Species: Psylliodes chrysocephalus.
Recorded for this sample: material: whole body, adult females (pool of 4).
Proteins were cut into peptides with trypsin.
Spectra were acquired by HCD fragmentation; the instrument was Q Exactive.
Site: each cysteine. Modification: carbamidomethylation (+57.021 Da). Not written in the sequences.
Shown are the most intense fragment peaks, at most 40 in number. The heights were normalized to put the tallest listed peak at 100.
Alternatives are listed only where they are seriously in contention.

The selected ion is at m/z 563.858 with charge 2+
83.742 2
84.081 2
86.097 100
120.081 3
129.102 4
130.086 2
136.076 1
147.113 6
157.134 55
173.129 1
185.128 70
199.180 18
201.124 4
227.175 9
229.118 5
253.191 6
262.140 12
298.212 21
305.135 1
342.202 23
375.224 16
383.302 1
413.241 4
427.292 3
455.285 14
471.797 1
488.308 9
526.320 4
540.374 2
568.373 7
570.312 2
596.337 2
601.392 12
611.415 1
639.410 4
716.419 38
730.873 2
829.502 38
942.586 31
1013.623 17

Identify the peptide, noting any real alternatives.
  LALLDLLLDK (high, 99%)

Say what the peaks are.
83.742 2 ?
84.081 2 imm. K-NH3
86.097 100 imm. L/I
120.081 3 ?
129.102 4 y1-H2O
130.086 2 y1-NH3
136.076 1 ?
147.113 6 y1
157.134 55 a2
173.129 1 ?
185.128 70 b2
199.180 18 internal LL-CO
201.124 4 internal LD-CO
227.175 9 internal LL
229.118 5 internal LD
253.191 6 ?
262.140 12 y2
298.212 21 b3
305.135 1 ?
342.202 23 internal LLD
375.224 16 y3
383.302 1 ?
413.241 4 internal ALLD
427.292 3 ?
455.285 14 internal LLDL
471.797 1 y8 2+
488.308 9 y4
526.320 4 b5
540.374 2 ?
568.373 7 ?
570.312 2 ?
596.337 2 ?
601.392 12 y5
611.415 1 a6
639.410 4 b6
716.419 38 y6
730.873 2 ?
829.502 38 y7
942.586 31 y8
1013.623 17 y9

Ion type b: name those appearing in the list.
b2, b3, b5 and b6.